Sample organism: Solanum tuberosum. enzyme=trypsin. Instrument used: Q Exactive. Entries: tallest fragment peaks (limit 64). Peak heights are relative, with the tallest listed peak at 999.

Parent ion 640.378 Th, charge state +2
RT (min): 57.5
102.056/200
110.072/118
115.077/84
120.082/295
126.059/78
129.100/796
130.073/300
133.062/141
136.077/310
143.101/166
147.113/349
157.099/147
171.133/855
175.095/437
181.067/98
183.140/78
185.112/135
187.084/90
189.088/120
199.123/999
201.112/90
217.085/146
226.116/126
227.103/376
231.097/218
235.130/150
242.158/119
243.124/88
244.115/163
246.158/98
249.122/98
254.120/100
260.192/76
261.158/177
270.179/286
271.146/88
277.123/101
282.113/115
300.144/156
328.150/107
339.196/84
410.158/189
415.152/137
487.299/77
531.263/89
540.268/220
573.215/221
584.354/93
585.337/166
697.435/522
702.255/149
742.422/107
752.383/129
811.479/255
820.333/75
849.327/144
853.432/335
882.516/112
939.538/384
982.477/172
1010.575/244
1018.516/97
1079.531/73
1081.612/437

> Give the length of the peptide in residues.
A total of 13 residues.

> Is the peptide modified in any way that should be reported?
None to report.

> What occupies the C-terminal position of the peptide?
R, arginine.

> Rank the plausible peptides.
VVAAGANPIQIAR
Estimated confidence: 99%
Close rivals: none

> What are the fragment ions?
697.435 y(6)+
1081.612 y(11)+
939.538 y(9)+
270.179 b(3)+
811.479 y(7)+
1010.575 y(10)+
882.516 y(8)+
246.158 y(2)+
487.299 y(4)+
Probable co-eluting peptide: DSPETYEEALK/2 at m/z 641.30, with y(1)+ 147.113, y(6)+ 752.383, y(7)+ 853.432, y(8)+ 982.477, y(9)+ 1079.531